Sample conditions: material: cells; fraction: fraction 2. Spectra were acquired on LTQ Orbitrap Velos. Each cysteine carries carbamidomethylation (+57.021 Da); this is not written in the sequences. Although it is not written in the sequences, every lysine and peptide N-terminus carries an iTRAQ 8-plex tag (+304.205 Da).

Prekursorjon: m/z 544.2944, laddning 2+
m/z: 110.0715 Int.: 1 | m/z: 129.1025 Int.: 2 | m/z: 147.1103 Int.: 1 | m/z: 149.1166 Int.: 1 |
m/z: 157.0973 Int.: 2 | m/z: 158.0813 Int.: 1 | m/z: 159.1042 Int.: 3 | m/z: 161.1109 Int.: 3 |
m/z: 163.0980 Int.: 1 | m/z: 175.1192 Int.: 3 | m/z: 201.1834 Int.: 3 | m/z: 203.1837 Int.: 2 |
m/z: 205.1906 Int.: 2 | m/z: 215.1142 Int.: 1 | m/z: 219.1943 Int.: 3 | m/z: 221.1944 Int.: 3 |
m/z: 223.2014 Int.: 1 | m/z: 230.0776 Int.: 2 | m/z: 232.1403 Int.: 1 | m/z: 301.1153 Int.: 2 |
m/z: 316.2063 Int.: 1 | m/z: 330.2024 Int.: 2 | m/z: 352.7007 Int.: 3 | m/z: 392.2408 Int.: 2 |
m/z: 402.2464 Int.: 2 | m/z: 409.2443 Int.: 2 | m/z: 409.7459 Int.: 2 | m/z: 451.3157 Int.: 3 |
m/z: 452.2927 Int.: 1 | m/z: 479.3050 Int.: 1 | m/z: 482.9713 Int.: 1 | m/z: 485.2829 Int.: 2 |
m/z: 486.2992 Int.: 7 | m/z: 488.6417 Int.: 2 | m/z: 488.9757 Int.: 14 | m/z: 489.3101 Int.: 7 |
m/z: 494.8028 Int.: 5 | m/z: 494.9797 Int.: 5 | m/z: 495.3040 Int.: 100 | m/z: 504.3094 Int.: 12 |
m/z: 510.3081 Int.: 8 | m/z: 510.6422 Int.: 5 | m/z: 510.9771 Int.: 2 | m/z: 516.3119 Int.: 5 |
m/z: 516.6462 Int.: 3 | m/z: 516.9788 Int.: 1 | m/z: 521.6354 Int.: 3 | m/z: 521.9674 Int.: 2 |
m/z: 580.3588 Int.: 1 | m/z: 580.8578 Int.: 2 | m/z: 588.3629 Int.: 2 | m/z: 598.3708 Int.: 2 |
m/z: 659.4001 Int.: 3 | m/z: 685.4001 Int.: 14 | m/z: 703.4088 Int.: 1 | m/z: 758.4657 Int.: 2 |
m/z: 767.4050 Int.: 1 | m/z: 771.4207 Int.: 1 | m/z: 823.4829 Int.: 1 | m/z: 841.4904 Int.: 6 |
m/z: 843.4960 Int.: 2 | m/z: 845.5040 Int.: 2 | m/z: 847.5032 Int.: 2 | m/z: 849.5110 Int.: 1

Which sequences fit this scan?
SLT[Phospho]AVGR (highly likely)

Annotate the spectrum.
y1 (175.12), y2 (232.14), y4 (402.25), b1 (392.24), y2-NH3 (215.11), y5-H3PO4 (485.28), y6-H3PO4 (598.37), b3-H3PO4 (588.36), b4-H3PO4 (659.40), b5-H3PO4 (758.47), parent-H3PO4++ (495.30), int(VG-CO) (129.10), int(VG) (157.10)

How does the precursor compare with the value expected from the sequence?
By calculation the m/z is 544.2943, which means an error of +0.1 ppm.

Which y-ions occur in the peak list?
y1, y2 and y4.

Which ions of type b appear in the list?
b1.